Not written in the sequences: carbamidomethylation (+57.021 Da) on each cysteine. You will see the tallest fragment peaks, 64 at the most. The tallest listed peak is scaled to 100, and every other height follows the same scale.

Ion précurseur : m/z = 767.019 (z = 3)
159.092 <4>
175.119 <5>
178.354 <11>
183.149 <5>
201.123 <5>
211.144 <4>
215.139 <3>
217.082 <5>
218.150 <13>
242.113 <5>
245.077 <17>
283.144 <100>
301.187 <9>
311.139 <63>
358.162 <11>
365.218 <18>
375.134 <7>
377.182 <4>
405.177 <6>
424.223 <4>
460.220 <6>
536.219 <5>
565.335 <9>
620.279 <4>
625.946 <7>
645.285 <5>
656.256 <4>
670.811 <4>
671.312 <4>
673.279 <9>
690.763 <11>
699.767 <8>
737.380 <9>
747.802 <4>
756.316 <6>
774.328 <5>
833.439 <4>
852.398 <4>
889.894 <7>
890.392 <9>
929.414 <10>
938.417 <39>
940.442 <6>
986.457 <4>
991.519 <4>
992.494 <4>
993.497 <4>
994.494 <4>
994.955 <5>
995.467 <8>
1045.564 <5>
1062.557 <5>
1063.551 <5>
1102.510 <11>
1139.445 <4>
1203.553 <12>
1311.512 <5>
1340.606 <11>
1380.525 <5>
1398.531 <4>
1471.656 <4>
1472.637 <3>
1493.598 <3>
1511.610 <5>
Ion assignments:
- 218.15: y2
- 365.22: y3
- 565.34: y5
- 737.38: y7
- 852.40: y8
- 1102.51: y10
- 1203.55: y11
- 1340.61: y12
- 670.81: y12++
- 1471.66: y13
- 889.89: y16++
- 938.42: y17++
- 625.95: y17+++
- 994.96: y18++
- 311.14: b2
- 424.22: b3
- 201.12: y2-NH3
- 929.41: y17-H2O++
- 986.46: y18-NH3++
- 283.14: a2
- 183.15: LP-CO internal
- 211.14: LP internal
- 242.11: PGS internal
- 405.18: PGSY internal
- 536.22: PGSYM internal
- 673.28: PGSYMH internal
- 671.31: y12++ isotope
- 890.39: y16++ isotope
ID: FYLPGSYMHTYSDGDSIFAK - confident
Precursor neutral mass: 2298.035 Da; Cleavage: one end was not made by the enzyme

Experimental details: Species: Arabidopsis thaliana. Label-free proteomics of Arabidopsis seedlings overexpressing AtYchF1 or AtRPS7 in their respective knockdown mutant backgrounds. Lines expressing interaction-deficient mutant forms are included to assess the functional significance of the YchF1–RPS7 interaction, with Columbia wild type as a control. Conditions of this sample: material: whole seedlings; time: 11 days old. Digestion was done with trypsin. Fragmentation was carried out by HCD, with Orbitrap Fusion Lumos as the instrument.